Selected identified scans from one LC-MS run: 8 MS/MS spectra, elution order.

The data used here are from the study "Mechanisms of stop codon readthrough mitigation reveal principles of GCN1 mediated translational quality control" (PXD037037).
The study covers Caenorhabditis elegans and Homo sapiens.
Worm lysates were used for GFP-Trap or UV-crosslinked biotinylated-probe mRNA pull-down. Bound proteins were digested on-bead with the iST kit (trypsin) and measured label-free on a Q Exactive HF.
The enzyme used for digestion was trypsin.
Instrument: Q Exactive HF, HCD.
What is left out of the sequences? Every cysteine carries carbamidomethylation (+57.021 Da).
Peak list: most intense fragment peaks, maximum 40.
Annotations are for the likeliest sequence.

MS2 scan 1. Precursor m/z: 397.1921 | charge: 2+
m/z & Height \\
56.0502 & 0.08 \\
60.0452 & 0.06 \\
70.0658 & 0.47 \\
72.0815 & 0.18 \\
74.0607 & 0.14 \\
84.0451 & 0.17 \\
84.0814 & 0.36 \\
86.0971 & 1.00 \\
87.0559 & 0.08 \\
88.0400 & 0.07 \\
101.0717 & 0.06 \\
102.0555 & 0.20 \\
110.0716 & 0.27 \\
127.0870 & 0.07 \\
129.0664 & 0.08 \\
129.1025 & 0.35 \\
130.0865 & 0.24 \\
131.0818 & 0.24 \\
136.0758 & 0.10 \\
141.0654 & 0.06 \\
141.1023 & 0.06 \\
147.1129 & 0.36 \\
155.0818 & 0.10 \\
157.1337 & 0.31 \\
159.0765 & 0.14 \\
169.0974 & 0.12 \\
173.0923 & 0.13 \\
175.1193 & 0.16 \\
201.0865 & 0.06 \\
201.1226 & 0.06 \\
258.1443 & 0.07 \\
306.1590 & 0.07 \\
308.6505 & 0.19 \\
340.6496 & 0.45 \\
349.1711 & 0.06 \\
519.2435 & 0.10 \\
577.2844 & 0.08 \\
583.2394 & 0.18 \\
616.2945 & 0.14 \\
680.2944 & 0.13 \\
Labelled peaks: 147.11 is y1 | 349.17 is y3 | 583.24 is y5 | 680.29 is y6 | 340.65 is y6 2+ | 129.10 is y1-H2O | 130.09 is y1-NH3 | 519.24 is y5-CH4SO | 616.29 is y6-CH4SO | 308.65 is y6-CH4SO 2+ | 60.05 is immonium S | 70.07 is immonium P | 84.08 is immonium K-NH3 | 86.10 is immonium L/I | 88.04 is immonium D
Sequences that fit:
#1 LPSM(ox)SDK (strong, 95%)

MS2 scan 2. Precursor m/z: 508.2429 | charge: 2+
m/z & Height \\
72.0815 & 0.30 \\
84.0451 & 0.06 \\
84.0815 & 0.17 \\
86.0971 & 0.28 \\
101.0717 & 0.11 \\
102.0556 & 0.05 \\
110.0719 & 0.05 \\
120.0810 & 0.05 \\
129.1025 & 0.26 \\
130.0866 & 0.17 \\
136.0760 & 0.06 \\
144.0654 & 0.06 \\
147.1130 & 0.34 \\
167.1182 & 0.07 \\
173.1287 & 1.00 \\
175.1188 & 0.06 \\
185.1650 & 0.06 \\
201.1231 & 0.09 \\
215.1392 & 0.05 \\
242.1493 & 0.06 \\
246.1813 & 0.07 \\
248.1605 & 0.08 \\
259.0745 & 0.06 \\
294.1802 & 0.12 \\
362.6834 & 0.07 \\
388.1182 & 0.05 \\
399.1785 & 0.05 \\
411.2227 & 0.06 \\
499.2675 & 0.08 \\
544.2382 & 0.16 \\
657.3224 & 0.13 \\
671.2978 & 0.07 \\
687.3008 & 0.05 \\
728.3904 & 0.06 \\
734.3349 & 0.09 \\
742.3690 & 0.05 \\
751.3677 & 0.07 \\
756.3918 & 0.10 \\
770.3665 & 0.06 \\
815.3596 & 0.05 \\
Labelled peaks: 147.11 is y1 | 248.16 is y2 | 411.22 is y3 | 687.30 is y5 | 815.36 is y6 | 201.12 is b2 | 129.10 is y1-H2O | 130.09 is y1-NH3 | 399.18 is y6-H2O 2+ | 173.13 is a2 | 242.15 is int(IQ) | 84.05 is immonium E-H2O | 84.08 is immonium K-NH3 | 86.10 is immonium L/I | 101.07 is immonium Q | 102.06 is immonium E | 136.08 is immonium Y
Sequences that fit:
#1 SIQM(ox)EYTK (very strong, 99%)

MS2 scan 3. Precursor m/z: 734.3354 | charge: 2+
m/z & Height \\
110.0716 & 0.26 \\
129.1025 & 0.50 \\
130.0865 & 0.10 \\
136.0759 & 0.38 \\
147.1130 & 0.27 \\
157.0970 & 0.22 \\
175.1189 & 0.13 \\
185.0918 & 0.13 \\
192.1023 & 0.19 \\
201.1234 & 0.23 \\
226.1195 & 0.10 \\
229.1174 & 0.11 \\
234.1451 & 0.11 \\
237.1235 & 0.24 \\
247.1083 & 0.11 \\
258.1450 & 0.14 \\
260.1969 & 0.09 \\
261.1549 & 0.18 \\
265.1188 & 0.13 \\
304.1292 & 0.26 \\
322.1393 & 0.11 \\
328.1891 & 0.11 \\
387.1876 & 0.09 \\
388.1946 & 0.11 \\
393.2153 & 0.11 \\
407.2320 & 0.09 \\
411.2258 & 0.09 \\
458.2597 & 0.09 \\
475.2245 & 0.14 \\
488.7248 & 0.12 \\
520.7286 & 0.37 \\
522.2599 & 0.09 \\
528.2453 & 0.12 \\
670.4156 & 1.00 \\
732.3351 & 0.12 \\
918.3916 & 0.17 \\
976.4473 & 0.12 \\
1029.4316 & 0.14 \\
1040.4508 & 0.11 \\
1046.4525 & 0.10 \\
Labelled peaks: 147.11 is y1 | 528.25 is y4 | 732.34 is y6 | 918.39 is y8 | 1046.45 is y9 | 265.12 is b2 | 322.14 is b3 | 129.10 is y1-H2O | 130.09 is y1-NH3 | 258.15 is y2-H2O | 1029.43 is y9-NH3 | 247.11 is b2-H2O | 304.13 is b3-H2O | 237.12 is a2 | 110.07 is immonium H | 136.08 is immonium Y
Sequences that fit:
#1 YTGVQADGFHDEK isolated at M+1 (strong, 90%)

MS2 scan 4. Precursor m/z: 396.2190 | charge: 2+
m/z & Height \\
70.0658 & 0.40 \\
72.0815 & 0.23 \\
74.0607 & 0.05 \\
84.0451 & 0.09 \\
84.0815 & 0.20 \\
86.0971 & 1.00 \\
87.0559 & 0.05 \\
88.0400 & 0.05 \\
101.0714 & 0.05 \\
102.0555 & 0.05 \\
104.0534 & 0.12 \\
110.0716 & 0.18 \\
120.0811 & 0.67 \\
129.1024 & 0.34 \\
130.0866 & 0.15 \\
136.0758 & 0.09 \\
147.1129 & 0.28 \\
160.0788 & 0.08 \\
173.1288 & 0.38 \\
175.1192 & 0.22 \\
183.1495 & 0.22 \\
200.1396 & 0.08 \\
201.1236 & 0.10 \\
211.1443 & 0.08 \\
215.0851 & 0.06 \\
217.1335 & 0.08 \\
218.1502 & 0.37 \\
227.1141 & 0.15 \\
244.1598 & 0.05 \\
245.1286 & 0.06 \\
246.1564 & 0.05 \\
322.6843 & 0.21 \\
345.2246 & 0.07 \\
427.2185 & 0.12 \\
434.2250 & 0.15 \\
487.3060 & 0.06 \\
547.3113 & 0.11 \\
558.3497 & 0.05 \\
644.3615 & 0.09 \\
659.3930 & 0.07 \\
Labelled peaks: 147.11 is y1 | 218.15 is y2 | 434.23 is y4 | 547.31 is y5 | 644.36 is y6 | 322.68 is y6 2+ | 245.13 is b2 | 129.10 is y1-H2O | 130.09 is y1-NH3 | 200.14 is y2-H2O | 201.12 is y2-NH3 | 217.13 is a2 | 183.15 is int(PI-CO) | 211.14 is int(PI) | 427.22 is int(PITD) | 70.07 is immonium P | 74.06 is immonium T | 84.08 is immonium K-NH3 | 86.10 is immonium L/I | 88.04 is immonium D | 120.08 is immonium F
Sequences that fit:
#1 FPITDAK (very strong, 98%)

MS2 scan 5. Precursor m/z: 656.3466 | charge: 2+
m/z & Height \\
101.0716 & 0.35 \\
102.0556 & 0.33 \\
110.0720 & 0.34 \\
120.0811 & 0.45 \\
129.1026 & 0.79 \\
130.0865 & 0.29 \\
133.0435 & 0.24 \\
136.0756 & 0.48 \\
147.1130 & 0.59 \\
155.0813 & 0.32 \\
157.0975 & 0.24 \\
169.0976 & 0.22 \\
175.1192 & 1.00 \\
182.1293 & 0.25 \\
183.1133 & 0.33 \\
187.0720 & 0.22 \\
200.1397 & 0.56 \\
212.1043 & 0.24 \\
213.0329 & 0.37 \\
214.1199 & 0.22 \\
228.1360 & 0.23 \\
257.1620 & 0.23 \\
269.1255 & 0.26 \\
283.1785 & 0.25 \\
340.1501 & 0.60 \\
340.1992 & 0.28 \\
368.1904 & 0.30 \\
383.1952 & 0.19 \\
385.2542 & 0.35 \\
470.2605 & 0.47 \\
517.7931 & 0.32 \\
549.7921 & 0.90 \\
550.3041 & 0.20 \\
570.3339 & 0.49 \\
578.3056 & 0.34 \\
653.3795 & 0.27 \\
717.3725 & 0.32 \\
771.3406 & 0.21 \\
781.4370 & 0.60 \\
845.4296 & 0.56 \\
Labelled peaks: 175.12 is y1 | 385.25 is y3 | 570.33 is y6 | 717.37 is y7 | 845.43 is y8 | 549.79 is y11 2+ | 578.31 is y12 2+ | 157.10 is b2 | 214.12 is b3 | 368.19 is b5 | 781.44 is y8-CH4SO | 517.79 is y11-CH4SO 2+ | 129.10 is a2 | 340.20 is a5 | 212.10 is int(GGP) | 269.13 is int(GGPG) | 101.07 is immonium Q
Sequences that fit:
#1 VGGPGVQM(ox)GGAPIR (very strong, 99%)

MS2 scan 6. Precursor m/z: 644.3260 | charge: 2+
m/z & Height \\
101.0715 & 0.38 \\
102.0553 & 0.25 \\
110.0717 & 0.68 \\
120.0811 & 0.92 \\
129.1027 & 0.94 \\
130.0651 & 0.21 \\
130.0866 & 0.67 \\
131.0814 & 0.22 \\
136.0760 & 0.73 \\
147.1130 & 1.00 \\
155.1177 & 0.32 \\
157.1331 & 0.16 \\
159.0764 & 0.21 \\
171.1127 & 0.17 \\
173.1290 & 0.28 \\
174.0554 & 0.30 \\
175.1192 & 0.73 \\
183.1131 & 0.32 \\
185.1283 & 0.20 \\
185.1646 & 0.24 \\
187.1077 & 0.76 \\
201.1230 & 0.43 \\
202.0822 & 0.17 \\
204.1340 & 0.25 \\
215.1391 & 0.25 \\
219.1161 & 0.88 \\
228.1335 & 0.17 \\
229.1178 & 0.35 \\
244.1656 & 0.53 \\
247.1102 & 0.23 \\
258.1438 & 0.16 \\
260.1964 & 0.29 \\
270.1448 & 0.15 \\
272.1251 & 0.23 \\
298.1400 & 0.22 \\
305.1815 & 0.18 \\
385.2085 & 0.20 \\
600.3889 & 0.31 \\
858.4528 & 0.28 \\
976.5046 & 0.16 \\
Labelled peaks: 147.11 is y1 | 244.17 is y2 | 229.12 is b2 | 129.10 is y1-H2O | 130.09 is y1-NH3 | 298.14 is b3-H2O | 201.12 is a2
Sequences that fit:
#1 LDSASNIDDLPK (strong, 90%)

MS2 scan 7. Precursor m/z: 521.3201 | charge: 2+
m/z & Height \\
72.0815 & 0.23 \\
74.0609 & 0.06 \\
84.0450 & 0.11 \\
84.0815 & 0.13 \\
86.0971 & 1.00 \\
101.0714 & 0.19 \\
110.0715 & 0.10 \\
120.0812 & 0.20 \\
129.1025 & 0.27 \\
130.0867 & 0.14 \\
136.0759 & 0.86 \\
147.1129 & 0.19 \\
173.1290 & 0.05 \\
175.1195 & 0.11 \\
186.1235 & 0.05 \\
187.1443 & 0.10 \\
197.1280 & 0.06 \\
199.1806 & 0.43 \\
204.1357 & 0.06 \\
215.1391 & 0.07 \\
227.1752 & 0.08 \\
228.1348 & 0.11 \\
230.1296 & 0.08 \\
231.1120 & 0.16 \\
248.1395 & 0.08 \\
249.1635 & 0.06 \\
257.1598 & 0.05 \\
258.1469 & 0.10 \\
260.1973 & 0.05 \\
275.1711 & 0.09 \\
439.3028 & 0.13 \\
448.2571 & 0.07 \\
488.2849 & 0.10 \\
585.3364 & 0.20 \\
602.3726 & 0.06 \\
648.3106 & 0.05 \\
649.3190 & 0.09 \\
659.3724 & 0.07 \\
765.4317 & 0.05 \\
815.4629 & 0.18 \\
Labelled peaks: 147.11 is y1 | 260.20 is y2 | 659.37 is y6 | 815.46 is y8 | 227.18 is b2 | 129.10 is y1-H2O | 130.09 is y1-NH3 | 199.18 is a2 | 228.13 is int(GVA) | 72.08 is immonium V | 84.05 is immonium E-H2O | 84.08 is immonium K-NH3 | 86.10 is immonium L/I | 101.07 is immonium Q
Sequences that fit:
#1 LIGVAAQEIK (strong, 90%)

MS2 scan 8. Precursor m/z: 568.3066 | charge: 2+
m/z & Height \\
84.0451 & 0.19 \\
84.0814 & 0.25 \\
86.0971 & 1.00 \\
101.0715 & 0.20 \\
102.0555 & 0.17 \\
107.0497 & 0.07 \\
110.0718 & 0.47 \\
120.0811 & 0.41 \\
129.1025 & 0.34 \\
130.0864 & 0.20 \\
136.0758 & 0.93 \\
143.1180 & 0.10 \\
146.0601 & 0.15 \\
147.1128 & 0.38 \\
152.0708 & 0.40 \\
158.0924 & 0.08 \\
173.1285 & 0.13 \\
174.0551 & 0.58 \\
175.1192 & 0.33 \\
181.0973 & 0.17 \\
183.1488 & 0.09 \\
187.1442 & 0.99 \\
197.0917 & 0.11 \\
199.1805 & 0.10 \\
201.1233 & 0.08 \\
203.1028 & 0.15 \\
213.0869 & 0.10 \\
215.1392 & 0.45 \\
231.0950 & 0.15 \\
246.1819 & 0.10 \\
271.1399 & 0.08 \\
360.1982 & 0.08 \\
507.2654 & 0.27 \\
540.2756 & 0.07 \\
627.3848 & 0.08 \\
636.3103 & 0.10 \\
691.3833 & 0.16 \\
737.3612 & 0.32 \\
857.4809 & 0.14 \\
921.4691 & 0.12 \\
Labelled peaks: 147.11 is y1 | 246.18 is y2 | 507.27 is y4 | 691.38 is y6 | 921.47 is y8 | 215.14 is b2 | 129.10 is y1-H2O | 130.09 is y1-NH3 | 627.38 is y6-CH4SO | 187.14 is a2 | 84.05 is immonium E-H2O | 84.08 is immonium K-NH3 | 86.10 is immonium L/I | 102.06 is immonium E
Sequences that fit:
#1 TLTEALNM(ox)VK (very strong, 99%)